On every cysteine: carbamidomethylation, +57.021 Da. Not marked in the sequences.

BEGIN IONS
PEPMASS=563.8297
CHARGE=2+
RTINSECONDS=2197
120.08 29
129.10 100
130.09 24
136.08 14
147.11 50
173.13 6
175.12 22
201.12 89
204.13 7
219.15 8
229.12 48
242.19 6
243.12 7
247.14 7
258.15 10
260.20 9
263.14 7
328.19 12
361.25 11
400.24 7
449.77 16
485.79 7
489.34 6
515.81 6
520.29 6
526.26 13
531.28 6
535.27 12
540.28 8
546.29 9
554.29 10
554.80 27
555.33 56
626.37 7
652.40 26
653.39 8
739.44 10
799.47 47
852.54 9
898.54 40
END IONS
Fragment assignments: 147.11 [y1 +K], 260.20 [y2 +L], 361.25 [y3 +T], 489.34 [y4 +K], 652.40 [y5 +Y], 799.47 [y6 +F], 400.24 [y6++], 898.54 [y7 +V], 449.77 [y7++], 229.12 [b2 +DI], 328.19 [b3 +V], 129.10 [y1-H2O], 130.09 [y1-NH3], 242.19 [y2-H2O], 201.12 [a2], 219.15 [internal VF-CO], 247.14 [internal VF], 540.28 [internal FYKT], 120.08 [imm(F)], 136.08 [imm(Y)]
Plausible peptides:
- DIVFYKTLK, probability 99%
Formula: C55H87N11O14
Monoisotopic mass: 1125.6434 Da
Mass error: +1.3 ppm
Intensity explained: 70%
Cleavages seen: 7 of 8
Measured neutral mass: 1125.645 Da
Residues whose order the peaks leave open: D1-I2

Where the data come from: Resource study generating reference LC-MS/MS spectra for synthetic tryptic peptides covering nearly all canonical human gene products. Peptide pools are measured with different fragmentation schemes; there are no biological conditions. Recorded for this sample: run type: standard. The data were collected using HCD fragmentation. Origin: chemical peptide synthesis.